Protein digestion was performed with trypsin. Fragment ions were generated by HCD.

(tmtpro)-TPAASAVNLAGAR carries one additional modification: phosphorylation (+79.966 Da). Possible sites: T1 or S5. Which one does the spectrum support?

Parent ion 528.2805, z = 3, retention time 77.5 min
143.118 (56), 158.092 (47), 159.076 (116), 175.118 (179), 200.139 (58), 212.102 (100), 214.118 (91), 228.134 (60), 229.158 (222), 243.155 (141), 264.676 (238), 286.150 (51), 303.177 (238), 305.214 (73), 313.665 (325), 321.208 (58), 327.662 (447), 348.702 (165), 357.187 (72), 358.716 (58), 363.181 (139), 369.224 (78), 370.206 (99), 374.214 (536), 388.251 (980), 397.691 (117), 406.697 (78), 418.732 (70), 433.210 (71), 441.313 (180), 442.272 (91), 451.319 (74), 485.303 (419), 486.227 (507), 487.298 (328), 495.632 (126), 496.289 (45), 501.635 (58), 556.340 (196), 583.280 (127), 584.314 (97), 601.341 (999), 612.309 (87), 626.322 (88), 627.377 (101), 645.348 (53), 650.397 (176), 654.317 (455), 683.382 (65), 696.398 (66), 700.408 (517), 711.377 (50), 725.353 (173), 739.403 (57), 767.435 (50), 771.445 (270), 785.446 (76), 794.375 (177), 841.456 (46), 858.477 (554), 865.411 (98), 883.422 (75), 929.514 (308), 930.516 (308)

For b1 at 486.227, b3 at 654.317 and y9 at 858.477, T1 gives a match and placement on S5 gives none. The answer is T1, corresponding to (tmtpro)-T(ph)PAASAVNLAGAR.

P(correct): 99%
Fragment annotation:
y1 175.12
y3 303.18
y4 374.21
y5 487.30
y6 601.34
y7 700.41
y8 771.45
y9 858.48
y10 929.51
b1 486.23
b2 583.28
b3 654.32
b4 725.35
b6 883.42
y1-NH3 158.09
y3-NH3 286.15
y4-NH3 357.19
y6-NH3 584.31
y7-NH3 683.38
y9-NH3 841.46
b2-H3PO4 485.30
b3-H3PO4 556.34
b4-H3PO4 627.38
b5-H2O 794.38
b6-H3PO4 785.45
b6-H2O 865.41
a3 626.32
internal-AS 159.08
internal-NL-CO 200.14
internal-VN 214.12
internal-NL 228.13
tag ion 305.21
y10 isotope 930.52